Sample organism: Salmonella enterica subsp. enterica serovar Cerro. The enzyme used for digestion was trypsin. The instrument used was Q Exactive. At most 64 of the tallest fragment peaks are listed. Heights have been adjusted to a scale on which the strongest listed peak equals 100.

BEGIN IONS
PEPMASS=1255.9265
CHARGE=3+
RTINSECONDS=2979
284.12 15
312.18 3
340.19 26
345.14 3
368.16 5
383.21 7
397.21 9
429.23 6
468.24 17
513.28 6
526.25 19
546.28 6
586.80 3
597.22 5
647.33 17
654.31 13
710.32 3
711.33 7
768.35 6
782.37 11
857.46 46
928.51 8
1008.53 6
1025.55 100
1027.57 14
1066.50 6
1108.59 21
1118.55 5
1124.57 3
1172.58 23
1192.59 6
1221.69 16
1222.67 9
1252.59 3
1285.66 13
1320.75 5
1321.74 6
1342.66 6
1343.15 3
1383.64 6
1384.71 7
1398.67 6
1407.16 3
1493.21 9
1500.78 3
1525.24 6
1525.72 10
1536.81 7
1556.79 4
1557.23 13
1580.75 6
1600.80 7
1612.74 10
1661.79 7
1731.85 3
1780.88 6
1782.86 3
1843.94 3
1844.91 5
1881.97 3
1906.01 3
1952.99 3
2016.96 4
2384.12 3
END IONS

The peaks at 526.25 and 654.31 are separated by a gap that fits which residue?
A gap of 128.06 fits glutamine (Q), residue mass 128.06.

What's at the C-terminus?
That is arginine (R).

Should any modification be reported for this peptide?
Yes. To be listed: oxidation on M26.

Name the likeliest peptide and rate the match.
{"ADPLEQGAGDQGLMFGYATNETDVLM(+15.99)PAPITYAHR": "99%"}

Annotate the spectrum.
b3	284.12
y2	312.18
internal-PLE	340.19
internal-TNE	345.14
y3	383.21
b4	397.21
y7^2+	429.23
internal-PLEQ	468.24
y9^2+	513.28
b5	526.25
y4	546.28
y10^2+	586.80
y5	647.33
b6	654.31
b7	711.33
b8	782.37
y7	857.46
y8	928.51
y9-NH3	1008.53
y9	1025.55
y10-CH4SO	1108.59
y20^2+	1118.55
y10	1172.58
b13	1252.59
y11	1285.66
y12-CH4SO	1320.75
y24^2+	1342.66
b14	1383.64
y14	1600.80

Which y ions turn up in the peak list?
y2, y3, y4, y5, y7, y8, y9, y10, y11, y14, y20 and y24.